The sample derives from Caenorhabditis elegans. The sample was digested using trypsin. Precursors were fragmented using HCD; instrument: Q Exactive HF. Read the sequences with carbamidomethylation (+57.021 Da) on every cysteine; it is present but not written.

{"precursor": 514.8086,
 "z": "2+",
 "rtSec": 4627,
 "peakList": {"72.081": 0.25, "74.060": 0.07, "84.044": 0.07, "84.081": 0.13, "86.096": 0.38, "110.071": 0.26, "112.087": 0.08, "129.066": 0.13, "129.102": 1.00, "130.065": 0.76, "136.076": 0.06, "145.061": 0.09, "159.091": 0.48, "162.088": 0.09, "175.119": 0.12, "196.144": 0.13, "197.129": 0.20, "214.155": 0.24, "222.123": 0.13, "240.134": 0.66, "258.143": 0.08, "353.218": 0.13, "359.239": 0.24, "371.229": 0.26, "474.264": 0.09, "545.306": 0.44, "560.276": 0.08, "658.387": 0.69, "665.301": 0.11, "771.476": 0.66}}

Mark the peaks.
y1 175.119
y3 359.239
y4 474.264
y5 545.306
y6 658.387
y7 771.476
b2 258.143
b3 371.229
b2-H2O 240.134
b3-H2O 353.218
E-H2O immonium 84.044
K-NH3 immonium 84.081
L/I immonium 86.096
R-NH3 immonium 112.087

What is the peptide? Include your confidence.
EKILADALR (confidence 99%)

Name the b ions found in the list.
b2 and b3.

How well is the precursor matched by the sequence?
The calculated value is m/z 514.8086, and the resulting error is +0.1 ppm.